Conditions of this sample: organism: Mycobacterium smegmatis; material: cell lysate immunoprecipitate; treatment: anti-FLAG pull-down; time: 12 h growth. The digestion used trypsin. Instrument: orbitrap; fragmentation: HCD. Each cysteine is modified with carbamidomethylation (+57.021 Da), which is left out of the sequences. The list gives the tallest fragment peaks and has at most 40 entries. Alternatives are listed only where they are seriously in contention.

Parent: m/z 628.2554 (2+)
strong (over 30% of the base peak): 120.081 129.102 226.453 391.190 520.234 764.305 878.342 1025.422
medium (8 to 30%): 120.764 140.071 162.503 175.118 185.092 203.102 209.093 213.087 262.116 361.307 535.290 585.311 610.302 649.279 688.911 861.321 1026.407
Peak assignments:
- y1 +R, 175.118
- y3 +SE, 391.190
- y4 +E, 520.234
- y5 +E, 649.279
- y6 +D, 764.305
- y7 +N, 878.342
- y8 +F, 1025.422
- y7-NH3, 861.321
- b2-H2O, 213.087
- a2, 203.102
- internal FN, 262.116
- imm. F, 120.081
Proposed sequence: ETFNDEESER - very high, 99%
Mods: none; Formula: C50H74N14O24; Calculated monoisotopic mass: 1254.5000 Da; Bonds covered: 7 of 9; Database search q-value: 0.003; Observed mass: 1254.496 Da